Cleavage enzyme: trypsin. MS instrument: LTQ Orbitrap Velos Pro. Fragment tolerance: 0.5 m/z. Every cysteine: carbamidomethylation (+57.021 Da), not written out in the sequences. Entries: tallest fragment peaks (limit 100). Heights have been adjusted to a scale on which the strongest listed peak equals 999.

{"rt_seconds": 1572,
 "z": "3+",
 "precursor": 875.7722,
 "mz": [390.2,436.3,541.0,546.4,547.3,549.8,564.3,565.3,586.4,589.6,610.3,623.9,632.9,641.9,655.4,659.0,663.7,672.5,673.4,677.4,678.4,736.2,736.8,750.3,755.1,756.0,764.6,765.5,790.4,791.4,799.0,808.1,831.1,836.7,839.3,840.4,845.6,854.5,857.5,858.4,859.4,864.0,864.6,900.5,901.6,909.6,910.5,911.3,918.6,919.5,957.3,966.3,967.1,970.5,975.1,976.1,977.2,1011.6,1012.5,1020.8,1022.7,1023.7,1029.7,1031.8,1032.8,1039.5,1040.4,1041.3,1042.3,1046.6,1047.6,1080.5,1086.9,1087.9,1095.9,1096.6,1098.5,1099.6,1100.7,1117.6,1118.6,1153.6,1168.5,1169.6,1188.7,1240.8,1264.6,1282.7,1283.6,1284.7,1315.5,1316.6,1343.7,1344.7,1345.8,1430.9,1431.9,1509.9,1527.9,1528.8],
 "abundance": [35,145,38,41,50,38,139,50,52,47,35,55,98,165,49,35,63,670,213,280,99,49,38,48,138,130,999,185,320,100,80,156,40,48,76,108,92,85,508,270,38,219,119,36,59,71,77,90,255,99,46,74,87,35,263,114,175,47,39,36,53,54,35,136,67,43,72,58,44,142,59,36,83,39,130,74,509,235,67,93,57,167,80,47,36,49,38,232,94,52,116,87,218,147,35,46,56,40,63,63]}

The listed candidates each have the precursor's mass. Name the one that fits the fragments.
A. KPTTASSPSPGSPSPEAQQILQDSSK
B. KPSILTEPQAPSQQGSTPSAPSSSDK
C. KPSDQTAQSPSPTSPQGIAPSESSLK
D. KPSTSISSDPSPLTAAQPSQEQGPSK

KPTTASSPSPGSPSPEAQQILQDSSK, candidate A. Ion types: b and y; matched: 30 for A, 4 for B, 9 for C and 3 for D.

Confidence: secure, 99%
What each peak is: {"436.3": "y4", "549.8": "b12^2+", "564.3": "y5", "565.3": "y5 iso1", "586.4": "b6", "632.9": "b14-H2O^2+", "641.9": "b14^2+", "655.4": "b7-H2O", "672.5": "y12^2+", "677.4": "y6", "678.4": "y6 iso1", "755.1": "b16^2+", "764.6": "y14^2+", "790.4": "y7", "791.4": "y7 iso1", "808.1": "y15^2+", "836.7": "y16^2+", "840.4": "b9-NH3", "845.6": "b18-H2O^2+", "854.5": "b18^2+", "857.5": "b9", "858.4": "b9 iso1", "900.5": "y8-H2O", "918.6": "y8 or b19^2+", "975.1": "b20^2+", "977.2": "y19^2+", "1031.8": "b21^2+", "1046.6": "y9", "1047.6": "y9 iso1", "1095.9": "b22^2+", "1098.5": "b12", "1117.6": "y10", "1118.6": "y10 iso1", "1282.7": "b14", "1283.6": "b14 iso1", "1343.7": "y12", "1344.7": "y12 iso1", "1430.9": "y13", "1527.9": "y14", "1528.8": "y14 iso1"}